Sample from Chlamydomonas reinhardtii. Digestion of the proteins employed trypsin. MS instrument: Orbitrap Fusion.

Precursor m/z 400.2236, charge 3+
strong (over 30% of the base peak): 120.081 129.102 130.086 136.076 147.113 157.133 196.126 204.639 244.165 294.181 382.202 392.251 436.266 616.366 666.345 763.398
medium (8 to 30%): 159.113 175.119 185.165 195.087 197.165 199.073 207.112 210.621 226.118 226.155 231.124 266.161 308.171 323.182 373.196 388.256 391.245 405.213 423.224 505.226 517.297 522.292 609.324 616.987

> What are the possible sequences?
KHGIPGSVEFK, 0.99

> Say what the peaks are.
y1-H2O (129.10), y2 (294.18), y7++ (382.20), y1 (147.11), y6 (666.35), b4 (436.27), y1-NH3 (130.09), y7 (763.40), immonium F (120.08), y3 (423.22), y3-H2O (405.21), y5 (609.32), internal HG (195.09), b2 (266.16), y4 (522.29), b3 (323.18), internal HGI (308.17), y7-H2O++ (373.20)

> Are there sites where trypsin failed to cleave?
Missed cleavage count: 1; located after K1.

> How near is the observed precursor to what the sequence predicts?
Since the calculated m/z is 400.2241, the error works out to -1.4 ppm.

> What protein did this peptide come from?
glucose-6-phosphate 1-epimerase (Q9M6D7), residues 36 to 46; the same sequence is also encoded elsewhere (other genes: 1).

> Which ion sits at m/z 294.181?
The peak at m/z 294.181 comes from y2, that is, the last 2 residues (FK), charge 1+.